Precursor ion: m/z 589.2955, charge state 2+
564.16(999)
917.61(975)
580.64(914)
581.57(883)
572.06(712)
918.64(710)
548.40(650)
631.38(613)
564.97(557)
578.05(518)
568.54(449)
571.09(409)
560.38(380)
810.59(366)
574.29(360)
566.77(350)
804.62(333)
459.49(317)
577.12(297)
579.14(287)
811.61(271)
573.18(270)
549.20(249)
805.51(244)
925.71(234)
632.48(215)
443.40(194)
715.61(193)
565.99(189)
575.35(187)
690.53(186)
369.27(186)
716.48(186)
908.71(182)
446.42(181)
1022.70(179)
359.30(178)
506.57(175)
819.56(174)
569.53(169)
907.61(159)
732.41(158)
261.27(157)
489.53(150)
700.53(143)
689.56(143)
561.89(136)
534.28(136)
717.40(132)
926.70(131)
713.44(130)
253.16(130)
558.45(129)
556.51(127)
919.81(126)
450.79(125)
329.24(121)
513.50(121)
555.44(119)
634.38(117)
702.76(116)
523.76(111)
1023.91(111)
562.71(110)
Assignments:
y3 +SPR: 359.30
y4 +S: 446.42
y7 +DNE: 804.62
y8 +L: 917.61
y8++: 459.49
b2 +LF: 261.27
b6: 732.41
b7 +S: 819.56
p-H2O++: 580.64
y8 isotope: 918.64
Top hit: LFLDNESSPR
Match probability: 0.98
Other candidates: none in contention
Modifications: none; Chemical formula: C51H80N14O18; Calculated mass: 1176.5775 Da; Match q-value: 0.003; Protein: Mannosyltransferase (GT22A2, D8SQZ7); Measured neutral mass: 1176.576 Da; Order not fixed by the main ion series: L1-F2, D4-E6, S8-R10

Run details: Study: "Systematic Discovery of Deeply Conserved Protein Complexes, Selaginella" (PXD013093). organism=Selaginella moellendorffii. Cleaved with trypsin. Spectrometer: Orbitrap Fusion Lumos. Expect fragment mass errors of up to 0.5 m/z.